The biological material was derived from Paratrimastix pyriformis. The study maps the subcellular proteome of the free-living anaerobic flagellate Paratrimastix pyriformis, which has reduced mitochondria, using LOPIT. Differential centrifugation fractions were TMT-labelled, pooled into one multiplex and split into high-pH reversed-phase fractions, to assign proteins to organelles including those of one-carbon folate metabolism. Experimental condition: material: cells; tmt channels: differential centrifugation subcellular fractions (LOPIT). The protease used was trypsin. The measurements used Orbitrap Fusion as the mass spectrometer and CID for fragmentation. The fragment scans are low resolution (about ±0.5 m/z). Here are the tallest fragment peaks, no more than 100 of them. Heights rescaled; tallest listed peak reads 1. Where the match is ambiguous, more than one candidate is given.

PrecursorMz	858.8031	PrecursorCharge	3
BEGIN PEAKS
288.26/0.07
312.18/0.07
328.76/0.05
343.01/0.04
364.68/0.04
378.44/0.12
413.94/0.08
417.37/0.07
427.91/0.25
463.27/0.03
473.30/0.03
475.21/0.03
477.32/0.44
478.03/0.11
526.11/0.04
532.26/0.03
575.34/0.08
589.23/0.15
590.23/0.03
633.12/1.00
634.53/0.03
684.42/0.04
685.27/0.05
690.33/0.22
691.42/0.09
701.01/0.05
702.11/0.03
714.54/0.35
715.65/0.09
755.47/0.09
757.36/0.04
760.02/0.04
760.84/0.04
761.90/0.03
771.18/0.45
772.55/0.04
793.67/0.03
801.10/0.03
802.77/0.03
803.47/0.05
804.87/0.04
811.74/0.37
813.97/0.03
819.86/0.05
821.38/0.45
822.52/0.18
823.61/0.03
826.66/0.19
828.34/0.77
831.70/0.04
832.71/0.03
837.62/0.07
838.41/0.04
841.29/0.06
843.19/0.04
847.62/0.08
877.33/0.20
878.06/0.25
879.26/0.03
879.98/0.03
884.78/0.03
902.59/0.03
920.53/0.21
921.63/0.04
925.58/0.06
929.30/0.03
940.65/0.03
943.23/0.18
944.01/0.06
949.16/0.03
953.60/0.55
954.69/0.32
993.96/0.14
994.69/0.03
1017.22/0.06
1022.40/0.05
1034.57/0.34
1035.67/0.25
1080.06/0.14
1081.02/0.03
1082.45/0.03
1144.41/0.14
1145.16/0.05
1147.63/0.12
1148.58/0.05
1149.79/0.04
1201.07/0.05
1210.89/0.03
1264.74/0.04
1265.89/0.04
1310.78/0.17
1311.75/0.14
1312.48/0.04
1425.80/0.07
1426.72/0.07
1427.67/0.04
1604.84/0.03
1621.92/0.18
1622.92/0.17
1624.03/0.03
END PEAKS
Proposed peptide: [+229.1629]-RGLQAVVPVDYLNVMTGDELR 99%
Formula: C110[13C]4H189N30[15N]O34S
Bond coverage: 15 of 20
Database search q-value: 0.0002
Species: Paratrimastix pyriformis
Residues whose order the peaks leave open: R1-Q4, P8-V9, L20-R21
Fragment annotation:
288.26 → y2
378.44 → b5²⁺
417.37 → y3
427.91 → b6²⁺
477.32 → b7²⁺
532.26 → y4
575.34 → b9²⁺
589.23 → y5
590.23 → y5 M+1
633.12 → b10²⁺
684.42 → b4
690.33 → y6
691.42 → y6 M+1
714.54 → b11²⁺
755.47 → b5
771.18 → b12²⁺
811.74 → y14²⁺
821.38 → y7
822.52 → y7 M+1
826.66 → a6
828.34 → b13²⁺
837.62 → b6-NH3
877.33 → b14²⁺
920.53 → y8
921.63 → y8 M+1
943.23 → b15²⁺
953.60 → b7
954.69 → b7 M+1
993.96 → b16²⁺
1034.57 → y9
1035.67 → y9 M+1
1080.06 → b18²⁺
1144.41 → b19²⁺
1147.63 → y10
1148.58 → y10 M+1
1264.74 → b10
1265.89 → b10 M+1
1310.78 → y11
1311.75 → y11 M+1
1425.80 → y12
1426.72 → y12 M+1
1604.84 → y14-NH3
1621.92 → y14
1622.92 → y14 M+1